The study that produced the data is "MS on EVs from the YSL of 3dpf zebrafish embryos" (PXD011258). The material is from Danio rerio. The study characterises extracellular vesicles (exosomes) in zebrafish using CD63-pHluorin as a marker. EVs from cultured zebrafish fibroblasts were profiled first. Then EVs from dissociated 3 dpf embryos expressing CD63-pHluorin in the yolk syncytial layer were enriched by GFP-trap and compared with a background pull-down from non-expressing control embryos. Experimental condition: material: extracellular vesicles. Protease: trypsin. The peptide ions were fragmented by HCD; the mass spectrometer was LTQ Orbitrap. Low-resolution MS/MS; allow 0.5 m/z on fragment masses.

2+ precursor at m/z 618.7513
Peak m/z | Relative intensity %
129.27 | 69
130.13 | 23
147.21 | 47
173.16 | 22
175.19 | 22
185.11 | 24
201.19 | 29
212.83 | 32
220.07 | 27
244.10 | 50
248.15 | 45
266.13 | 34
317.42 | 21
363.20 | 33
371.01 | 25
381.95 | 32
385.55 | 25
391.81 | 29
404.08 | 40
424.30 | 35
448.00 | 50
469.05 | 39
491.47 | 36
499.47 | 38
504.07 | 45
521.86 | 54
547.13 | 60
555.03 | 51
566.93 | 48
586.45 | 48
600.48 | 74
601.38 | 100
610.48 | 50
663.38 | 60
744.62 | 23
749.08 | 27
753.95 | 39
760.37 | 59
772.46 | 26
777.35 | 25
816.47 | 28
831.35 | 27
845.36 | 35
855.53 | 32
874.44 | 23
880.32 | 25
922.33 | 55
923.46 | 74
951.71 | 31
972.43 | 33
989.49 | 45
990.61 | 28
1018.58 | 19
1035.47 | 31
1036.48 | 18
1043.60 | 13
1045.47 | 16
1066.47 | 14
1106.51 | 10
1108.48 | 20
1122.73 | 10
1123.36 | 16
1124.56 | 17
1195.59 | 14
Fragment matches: 147.21 is y1, 663.38 is y5, 874.44 is y7, 989.49 is y8, 248.15 is b2, 220.07 is a2, 363.20 is b3 or y3, 760.37 is y6 or b6, 990.61 is y8 isotope
First choice: SC[+57.0215]DNPWNTDK
Certainty: 0.99
PTMs: carbamidomethylation on C2; Precursor error: +0.3 ppm; Share of listed intensity explained: 16%; Cleavages seen: 4 of 9; Organism: Danio rerio; Neutral mass: 1235.488 Da; Order not fixed by the main ion series: S1-C2, N4-P5, W6-D9